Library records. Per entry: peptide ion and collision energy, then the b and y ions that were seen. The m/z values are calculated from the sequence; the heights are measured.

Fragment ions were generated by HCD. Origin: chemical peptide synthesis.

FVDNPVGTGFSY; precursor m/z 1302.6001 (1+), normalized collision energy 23
(476.214,11%) b4
(573.267,15%) b5
(574.251,3%) y5
(631.272,17%) y6
(672.335,73%) b6
(729.357,22%) b7
(827.393,100%) y8
(830.404,59%) b8
(887.426,22%) b9
(941.436,19%) y9
(1034.494,61%) b10
(1056.463,8%) y10
(1121.526,41%) b11

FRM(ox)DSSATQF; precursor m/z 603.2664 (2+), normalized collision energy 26
(166.086,22%) y1
(294.145,28%) y2
(304.177,3%) b2
(370.655,1%) b6 2+
(395.193,11%) y3
(406.174,15%) b7 2+
(451.212,1%) b3
(456.698,36%) b8 2+
(466.230,1%) y4
(520.727,30%) b9 2+
(553.262,2%) y5
(566.239,6%) b4
(653.271,10%) b5
(740.303,21%) b6
(811.340,100%) b7
(912.388,76%) b8
(1040.447,34%) b9

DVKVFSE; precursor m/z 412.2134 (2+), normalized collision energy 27
(148.060,41%) y1
(215.103,24%) b2
(235.092,31%) y2
(338.687,2%) b6 2+
(343.198,4%) b3
(354.700,2%) y6 2+
(382.161,6%) y3
(442.266,12%) b4
(481.229,3%) y4
(589.334,25%) b5
(609.324,100%) y5
(676.366,15%) b6
(708.393,1%) y6